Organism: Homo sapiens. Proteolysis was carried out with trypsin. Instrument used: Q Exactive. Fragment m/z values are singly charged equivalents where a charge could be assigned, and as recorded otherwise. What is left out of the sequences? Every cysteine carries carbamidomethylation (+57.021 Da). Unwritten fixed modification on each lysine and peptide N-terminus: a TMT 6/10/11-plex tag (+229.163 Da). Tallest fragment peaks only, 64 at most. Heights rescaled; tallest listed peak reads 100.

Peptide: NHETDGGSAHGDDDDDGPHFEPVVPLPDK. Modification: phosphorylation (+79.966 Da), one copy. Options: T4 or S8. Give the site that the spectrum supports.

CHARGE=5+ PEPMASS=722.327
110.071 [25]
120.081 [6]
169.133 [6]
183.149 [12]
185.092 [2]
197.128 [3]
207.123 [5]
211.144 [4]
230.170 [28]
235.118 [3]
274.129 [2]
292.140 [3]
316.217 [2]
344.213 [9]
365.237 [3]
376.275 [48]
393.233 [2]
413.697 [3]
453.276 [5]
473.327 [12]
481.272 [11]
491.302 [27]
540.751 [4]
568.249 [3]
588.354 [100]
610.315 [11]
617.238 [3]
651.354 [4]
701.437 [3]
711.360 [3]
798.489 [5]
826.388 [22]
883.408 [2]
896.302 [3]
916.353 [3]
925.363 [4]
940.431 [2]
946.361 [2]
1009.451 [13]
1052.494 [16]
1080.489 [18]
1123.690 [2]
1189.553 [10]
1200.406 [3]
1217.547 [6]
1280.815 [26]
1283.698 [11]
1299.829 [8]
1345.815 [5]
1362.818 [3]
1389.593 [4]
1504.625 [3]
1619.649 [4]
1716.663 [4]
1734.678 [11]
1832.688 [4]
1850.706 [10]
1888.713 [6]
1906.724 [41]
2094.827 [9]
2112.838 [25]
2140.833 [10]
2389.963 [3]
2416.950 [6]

b5++ at 413.697, b4 at 711.360 and b5 at 826.388 will fit S8 but will not fit T4. S8 is the site: NHETDGGS(ph)AHGDDDDDGPHFEPVVPLPDK.

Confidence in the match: almost certain, 99%
Assignments:
m/z 110.071: H immonium
m/z 120.081: F immonium
m/z 169.133: internal-PV-CO
m/z 183.149: internal-PL-CO
m/z 197.128: internal-PV
m/z 207.123: internal-PH-CO
m/z 211.144: internal-PL
m/z 230.170: intact tag
m/z 235.118: internal-PH
m/z 292.140: internal-GPH
m/z 316.217: a1
m/z 344.213: b1
m/z 376.275: y1
m/z 413.697: b5++
m/z 453.276: a2
m/z 481.272: b2
m/z 491.302: y2
m/z 540.751: b9-H3PO4++
m/z 588.354: y3
m/z 610.315: b3
m/z 701.437: y4
m/z 711.360: b4
m/z 798.489: y5
m/z 826.388: b5
m/z 883.408: b6
m/z 925.363: b16-H3PO4++
m/z 940.431: b7
m/z 1009.451: b8-H3PO4
m/z 1080.489: b9-H3PO4
m/z 1217.547: b10-H3PO4
m/z 1389.593: b12-H3PO4
m/z 1504.625: b13-H3PO4
m/z 1619.649: b14-H3PO4
m/z 1734.678: b15-H3PO4
m/z 1906.724: b17-H3PO4
m/z 2140.833: b19-H3PO4
m/z 2416.950: b21-H3PO4